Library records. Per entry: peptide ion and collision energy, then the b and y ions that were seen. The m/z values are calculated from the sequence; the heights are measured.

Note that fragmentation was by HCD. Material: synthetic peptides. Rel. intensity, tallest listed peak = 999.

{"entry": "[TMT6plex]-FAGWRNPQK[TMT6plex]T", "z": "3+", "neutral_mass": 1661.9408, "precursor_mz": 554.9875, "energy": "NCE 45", "productMz": [120.066,351.721,377.239,424.242,448.276,477.323,481.264,486.793,505.297,529.790,579.833,593.820,605.382,608.343,643.862,691.377,702.435,816.478,847.478,961.521,1058.573,1186.632,1286.717], "rel": [50,80,699,350,579,529,120,20,999,10,80,40,180,30,40,240,450,80,50,20,30,30,40], "ion": ["y1","y4^2+","b1","b5^2+","b2","y2","b6^2+","y6^2+","b3","b7^2+","y7^2+","b8^2+","y3","y8^2+","y9^2+","b4","y4","y5","b5","b6","b7","b8","y9"]}

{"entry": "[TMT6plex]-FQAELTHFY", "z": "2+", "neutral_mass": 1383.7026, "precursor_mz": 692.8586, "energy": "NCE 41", "productMz": [182.081,329.150,377.239,466.208,505.297,528.787,576.334,705.377,818.461,919.509], "rel": [30,60,140,40,290,20,310,999,480,290], "ion": ["y1","y2","b1","y3","b2","b7^2+","b3","b4","b5","b6"]}

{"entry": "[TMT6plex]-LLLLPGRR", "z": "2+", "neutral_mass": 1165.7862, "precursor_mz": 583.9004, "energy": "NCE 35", "productMz": [175.119,331.220,343.254,456.338,485.294,496.845,569.422,598.378,682.506,711.462,779.559,824.547,836.581,992.682], "rel": [999,20,370,400,90,100,589,40,500,70,10,90,70,260], "ion": ["y1","y2","b1","b2","y4","b7^2+","b3","y5","b4","y6","b5","y7","b6","b7"]}

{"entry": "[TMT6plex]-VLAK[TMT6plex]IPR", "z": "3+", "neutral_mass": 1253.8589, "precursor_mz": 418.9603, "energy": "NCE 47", "productMz": [175.119,272.172,329.239,385.256,435.812,442.323,463.821,513.360,813.551], "rel": [779,779,999,240,619,839,120,549,60], "ion": ["y1","y2","b1","y3","b4^2+","b2","y6^2+","b3","y5"]}

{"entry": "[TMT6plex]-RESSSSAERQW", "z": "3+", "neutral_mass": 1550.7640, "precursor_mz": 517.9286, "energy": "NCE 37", "productMz": [193.639,205.097,258.161,301.677,333.156,345.193,386.271,388.709,432.225,467.743,489.257,532.265,610.315,618.299,674.344,689.337,776.369,863.401,934.479,950.433,1037.465,1063.522,1166.507], "rel": [150,230,220,110,50,100,40,130,450,569,320,999,320,500,50,809,759,460,90,180,160,130,50], "ion": ["b1^2+","y1","b2^2+","b3^2+","y2","b4^2+","b1","b5^2+","b6^2+","b7^2+","y3","b8^2+","b9^2+","y4","b10^2+","y5","y6","y7","b7","y8","y9","b8","y10"]}

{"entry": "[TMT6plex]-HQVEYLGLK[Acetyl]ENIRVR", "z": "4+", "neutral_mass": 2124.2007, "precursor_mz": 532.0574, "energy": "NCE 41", "productMz": [175.119,184.118,248.147,274.187,297.682,329.211,362.203,367.229,478.785,495.288,535.327,563.838,594.356,620.380,657.415,701.912,723.399,766.433,786.458], "rel": [270,100,749,110,170,70,260,999,140,719,100,919,190,370,80,450,350,250,70], "ion": ["y1","b1^2+","b2^2+","y2","b3^2+","y5^2+","b4^2+","b1","y7^2+","b2","y8^2+","y9^2+","b3","y10^2+","y5","y11^2+","b4","y12^2+","y6"]}

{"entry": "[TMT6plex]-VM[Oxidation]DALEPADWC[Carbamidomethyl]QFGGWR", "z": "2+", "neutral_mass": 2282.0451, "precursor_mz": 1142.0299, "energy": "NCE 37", "productMz": [175.119,329.239,418.220,475.241,476.274,591.301,622.310,662.338,750.368,775.422,904.465,910.399,1096.478,1187.582,1211.505,1379.595,1508.638,1692.759], "rel": [231,609,49,122,73,268,110,134,97,146,256,85,999,73,61,439,85,61], "ion": ["y1","b1","y3","y4","b2","b3","y5","b4","y6","b5","b6","y7","y8","b9","y9","y11","y12","y14"]}

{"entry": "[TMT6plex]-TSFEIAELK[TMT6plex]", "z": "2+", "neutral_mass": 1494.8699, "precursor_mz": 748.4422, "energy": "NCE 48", "productMz": [331.218,376.276,418.250,489.360,565.318,618.402,689.440,694.361,802.524,807.445,878.482,931.566,1007.525], "rel": [579,559,659,310,390,110,140,999,60,220,160,20,90], "ion": ["b1","y1","b2","y2","b3","y3","y4","b4","y5","b5","b6","y6","b7"]}

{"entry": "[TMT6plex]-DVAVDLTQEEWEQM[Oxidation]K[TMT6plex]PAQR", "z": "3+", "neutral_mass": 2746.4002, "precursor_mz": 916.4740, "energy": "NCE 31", "productMz": [175.119,303.178,345.197,374.215,414.766,444.266,471.267,488.284,515.303,552.313,614.371,709.874,729.398,774.396,828.525,838.917,842.482,902.946,943.530,953.470,975.561,1010.012,1067.526,1071.588,1103.619,1117.060,1139.077,1152.578,1200.631,1202.112,1223.122,1232.662,1287.151,1329.674,1418.741,1515.753,1644.795], "rel": [280,100,430,30,140,280,649,50,350,290,310,360,999,240,120,90,390,60,260,90,100,539,240,170,120,170,300,250,250,220,90,90,220,310,90,70,100], "ion": ["y1","y2","b1","y3","y5^2+","b2","y4","y6^2+","b3","y7^2+","b4","y9^2+","b5","y10^2+","y5","y11^2+","b6","y12^2+","b7","y13^2+","y6","y14^2+","y15^2+","b8","y7","y16^2+","b15^2+","y17^2+","b9","y18^2+","b17^2+","y8","b18^2+","b10","y9","b11","b12"]}

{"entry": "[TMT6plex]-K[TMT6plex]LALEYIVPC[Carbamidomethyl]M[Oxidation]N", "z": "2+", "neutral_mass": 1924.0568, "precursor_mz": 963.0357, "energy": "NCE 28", "productMz": [280.096,440.127,537.180,587.428,588.873,636.248,645.415,694.950,700.512,771.549,884.633,1013.676,1176.739,1289.823,1388.892], "rel": [100,60,999,20,60,80,150,220,10,20,20,40,50,150,410], "ion": ["y2","y3","y4","b1","b6^2+","y5","b7^2+","b8^2+","b2","b3","b4","b5","b6","b7","b8"]}

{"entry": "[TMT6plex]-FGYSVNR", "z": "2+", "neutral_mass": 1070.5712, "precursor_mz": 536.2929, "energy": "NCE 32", "productMz": [175.119,289.162,377.239,388.230,434.260,475.262,597.323,638.326,684.355,695.347,783.424,897.467], "rel": [999,60,300,40,160,100,380,100,949,629,699,749], "ion": ["y1","y2","b1","y3","b2","y4","b3","y5","b4","y6","b5","b6"]}